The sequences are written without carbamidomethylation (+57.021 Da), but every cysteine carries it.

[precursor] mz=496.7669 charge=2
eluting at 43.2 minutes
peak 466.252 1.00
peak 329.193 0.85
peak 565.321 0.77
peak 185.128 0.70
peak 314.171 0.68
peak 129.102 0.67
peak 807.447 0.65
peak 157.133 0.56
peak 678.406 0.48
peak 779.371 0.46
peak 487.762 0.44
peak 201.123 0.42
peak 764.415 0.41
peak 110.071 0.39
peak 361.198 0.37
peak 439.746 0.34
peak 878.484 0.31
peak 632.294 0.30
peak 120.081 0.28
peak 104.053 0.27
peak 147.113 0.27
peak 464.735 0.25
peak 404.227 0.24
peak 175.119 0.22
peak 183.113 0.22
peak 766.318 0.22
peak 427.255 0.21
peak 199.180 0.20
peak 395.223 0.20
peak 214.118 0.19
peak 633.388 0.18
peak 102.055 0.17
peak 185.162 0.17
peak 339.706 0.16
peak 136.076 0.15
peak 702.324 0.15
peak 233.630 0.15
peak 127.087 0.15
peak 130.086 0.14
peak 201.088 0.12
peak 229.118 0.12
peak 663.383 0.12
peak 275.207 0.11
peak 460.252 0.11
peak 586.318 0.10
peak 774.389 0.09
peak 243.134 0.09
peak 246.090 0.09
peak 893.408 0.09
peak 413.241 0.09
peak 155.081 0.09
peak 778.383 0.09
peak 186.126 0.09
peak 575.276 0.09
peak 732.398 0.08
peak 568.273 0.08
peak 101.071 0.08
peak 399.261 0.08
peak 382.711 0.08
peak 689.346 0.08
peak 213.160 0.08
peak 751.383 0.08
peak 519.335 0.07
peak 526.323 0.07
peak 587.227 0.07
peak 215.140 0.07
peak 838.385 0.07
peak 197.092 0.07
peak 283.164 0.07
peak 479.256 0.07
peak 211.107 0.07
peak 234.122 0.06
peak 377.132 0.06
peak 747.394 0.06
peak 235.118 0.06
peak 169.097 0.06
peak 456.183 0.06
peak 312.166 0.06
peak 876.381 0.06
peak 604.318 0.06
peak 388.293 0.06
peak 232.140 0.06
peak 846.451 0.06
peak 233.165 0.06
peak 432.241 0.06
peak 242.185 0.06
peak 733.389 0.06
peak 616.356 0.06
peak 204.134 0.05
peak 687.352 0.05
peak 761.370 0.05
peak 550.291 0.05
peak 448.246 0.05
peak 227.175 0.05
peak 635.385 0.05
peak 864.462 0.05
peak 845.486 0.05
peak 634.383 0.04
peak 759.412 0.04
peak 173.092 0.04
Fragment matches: 147.113 y1 +K, 275.207 y2 +K, 388.293 y3 +L, 519.335 y4 +M, 764.415 y6 +MN, 382.711 y6(2+), 432.241 y7(2+) +V, 229.118 b2 +EV, 129.102 y1-18, 130.086 y1-17, 616.356 y5-17, 747.394 y6-17, 846.451 y7-17, 211.107 b2-18, 456.183 b4-18, 587.227 b5-18, 102.055 a1, 201.123 a2, 487.762 precursor-18(2+), 104.053 immonium M
Match: EVMNMLKK
Match confidence: very high, 98%
Modified residues: none | Elemental formula: C42H77N11O12S2 | Calculated mass: 991.5195 Da | Error: -0.2 ppm | Matched intensity: 20% | Bonds covered: 6 of 7 | Precursor neutral mass: 991.519 Da | Stretches of unproven order: M3-N4
Probably mixed in: LAELVHPGR [z=2] - 175.119 y1, 185.128 b2, 232.140 y2, 314.171 b3, 329.193 y3, 427.255 b4, 466.252 y4, 526.323 b5, 565.321 y5, 663.383 b6, 678.406 y6, 807.447 y7, 878.484 y8

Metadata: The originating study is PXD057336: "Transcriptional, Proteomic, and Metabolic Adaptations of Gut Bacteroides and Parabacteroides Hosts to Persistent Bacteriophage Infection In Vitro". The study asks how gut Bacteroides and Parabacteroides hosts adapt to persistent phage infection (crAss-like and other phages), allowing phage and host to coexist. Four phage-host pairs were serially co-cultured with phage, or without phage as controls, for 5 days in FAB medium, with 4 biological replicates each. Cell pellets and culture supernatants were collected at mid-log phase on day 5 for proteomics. Cleavage enzyme: trypsin. Instrument: Orbitrap Exploris 480, HCD.